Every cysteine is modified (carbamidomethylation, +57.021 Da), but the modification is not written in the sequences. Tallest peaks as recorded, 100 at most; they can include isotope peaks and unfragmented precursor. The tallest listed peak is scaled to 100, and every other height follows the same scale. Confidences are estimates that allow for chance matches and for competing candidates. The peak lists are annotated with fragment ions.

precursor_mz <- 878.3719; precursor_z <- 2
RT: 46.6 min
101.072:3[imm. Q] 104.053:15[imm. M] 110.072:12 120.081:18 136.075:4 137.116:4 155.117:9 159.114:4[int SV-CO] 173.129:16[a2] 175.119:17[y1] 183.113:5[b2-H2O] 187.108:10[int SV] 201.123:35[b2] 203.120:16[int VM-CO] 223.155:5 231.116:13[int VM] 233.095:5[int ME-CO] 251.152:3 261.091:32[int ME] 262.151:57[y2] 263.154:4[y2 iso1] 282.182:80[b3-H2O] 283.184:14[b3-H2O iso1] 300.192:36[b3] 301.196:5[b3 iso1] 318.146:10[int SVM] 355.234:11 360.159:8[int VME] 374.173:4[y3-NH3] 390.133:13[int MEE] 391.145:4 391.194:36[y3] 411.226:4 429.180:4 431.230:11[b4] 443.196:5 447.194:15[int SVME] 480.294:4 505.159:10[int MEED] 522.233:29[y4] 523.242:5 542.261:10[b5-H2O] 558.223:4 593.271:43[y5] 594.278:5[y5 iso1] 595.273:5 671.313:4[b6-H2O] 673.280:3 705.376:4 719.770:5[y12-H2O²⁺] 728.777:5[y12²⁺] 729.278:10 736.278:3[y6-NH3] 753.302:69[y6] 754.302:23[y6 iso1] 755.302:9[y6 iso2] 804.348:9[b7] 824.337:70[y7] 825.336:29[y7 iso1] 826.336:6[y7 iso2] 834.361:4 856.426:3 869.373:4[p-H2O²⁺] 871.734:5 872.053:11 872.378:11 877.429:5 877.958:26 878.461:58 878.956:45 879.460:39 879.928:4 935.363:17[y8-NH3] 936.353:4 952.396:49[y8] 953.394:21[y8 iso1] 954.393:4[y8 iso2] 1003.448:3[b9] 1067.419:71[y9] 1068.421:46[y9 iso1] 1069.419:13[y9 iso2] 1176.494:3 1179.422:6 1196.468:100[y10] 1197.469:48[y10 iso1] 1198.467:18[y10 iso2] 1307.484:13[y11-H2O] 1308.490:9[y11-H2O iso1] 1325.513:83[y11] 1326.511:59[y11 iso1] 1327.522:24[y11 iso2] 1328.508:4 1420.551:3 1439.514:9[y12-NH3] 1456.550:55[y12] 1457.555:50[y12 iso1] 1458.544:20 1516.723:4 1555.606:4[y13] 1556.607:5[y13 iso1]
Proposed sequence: LSVMEEDQACAMESR
Certainty: 99%
PTMs: only the fixed ones
Elemental formula: C68H114N20O28S3
Mass error: +1.1 ppm
Bonds covered: 13 of 14
Taxon: Homo sapiens
Measured neutral mass: 1754.729 Da
Stretches of unproven order: L1-S2

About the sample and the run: Organism: Homo sapiens. Experimental condition: extract: whole proteome; method: triplex SILAC (light/medium/heavy), basic reversed-phase fractionation, Q Exactive; silac mix: light DMSO, medium lenalidomide 1 uM, heavy lenalidomide 10 uM; fraction: 10. enzyme=trypsin. For these spectra the fragmentation method was HCD.